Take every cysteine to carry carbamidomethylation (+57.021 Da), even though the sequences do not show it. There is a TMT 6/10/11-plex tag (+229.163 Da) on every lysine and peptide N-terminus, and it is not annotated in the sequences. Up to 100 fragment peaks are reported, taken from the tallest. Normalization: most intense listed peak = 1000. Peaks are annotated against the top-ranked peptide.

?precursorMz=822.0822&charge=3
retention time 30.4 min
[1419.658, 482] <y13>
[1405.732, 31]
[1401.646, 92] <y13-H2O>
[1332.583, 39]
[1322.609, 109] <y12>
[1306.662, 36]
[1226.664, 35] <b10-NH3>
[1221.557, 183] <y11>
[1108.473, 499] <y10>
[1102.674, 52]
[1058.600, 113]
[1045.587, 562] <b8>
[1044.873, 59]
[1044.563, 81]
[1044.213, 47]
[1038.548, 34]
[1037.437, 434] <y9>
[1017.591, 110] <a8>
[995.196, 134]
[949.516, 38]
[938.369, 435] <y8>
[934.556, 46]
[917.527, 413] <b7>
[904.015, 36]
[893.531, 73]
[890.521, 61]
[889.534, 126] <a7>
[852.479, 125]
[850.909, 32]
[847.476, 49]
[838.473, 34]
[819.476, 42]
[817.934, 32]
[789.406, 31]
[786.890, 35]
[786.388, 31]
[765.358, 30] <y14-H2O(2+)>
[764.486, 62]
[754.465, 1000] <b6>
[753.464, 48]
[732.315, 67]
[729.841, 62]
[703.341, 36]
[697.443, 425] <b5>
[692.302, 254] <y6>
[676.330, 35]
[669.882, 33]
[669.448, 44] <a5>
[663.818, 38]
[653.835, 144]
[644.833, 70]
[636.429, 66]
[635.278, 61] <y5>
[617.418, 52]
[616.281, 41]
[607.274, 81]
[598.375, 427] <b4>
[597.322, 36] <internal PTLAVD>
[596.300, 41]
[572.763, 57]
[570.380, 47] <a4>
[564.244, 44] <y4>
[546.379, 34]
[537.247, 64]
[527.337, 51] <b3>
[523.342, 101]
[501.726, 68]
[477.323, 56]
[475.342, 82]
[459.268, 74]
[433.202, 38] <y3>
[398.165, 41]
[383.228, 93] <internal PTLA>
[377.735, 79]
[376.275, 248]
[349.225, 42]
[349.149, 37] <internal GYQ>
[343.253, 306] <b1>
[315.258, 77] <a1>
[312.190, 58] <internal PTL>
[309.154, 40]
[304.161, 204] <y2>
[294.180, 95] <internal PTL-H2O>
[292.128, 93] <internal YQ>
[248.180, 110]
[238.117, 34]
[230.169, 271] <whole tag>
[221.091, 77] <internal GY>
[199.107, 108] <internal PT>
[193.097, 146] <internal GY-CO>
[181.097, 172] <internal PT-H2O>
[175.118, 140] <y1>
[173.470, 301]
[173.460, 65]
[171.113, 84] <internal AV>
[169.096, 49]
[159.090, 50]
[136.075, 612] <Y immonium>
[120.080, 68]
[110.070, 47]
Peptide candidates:
  IPSAVGYQPTLAVDMGAMQ[Deamidated]ER, 0.99
Molecular formula: C104[13C]4H175N26[15N]O34S2
Error: -3.8 ppm
Organism: Chaetomium thermophilum
Observed mass: 2463.225 Da
Residues whose order the peaks leave open: P2-S3, D14-M15

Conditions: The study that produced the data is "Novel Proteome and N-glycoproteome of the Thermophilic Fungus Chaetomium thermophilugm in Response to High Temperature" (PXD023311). Organism: Thermochaetoides thermophila. Experimental condition: strain: CGMCC 3.17990; material: mycelium; medium: CCM medium; time: 3 days growth; temperature: 30, 50 and 55 °C mixed in one TMT set; fraction: 2. Proteins were subjected to digestion with trypsin. Acquired on Q Exactive Plus with HCD.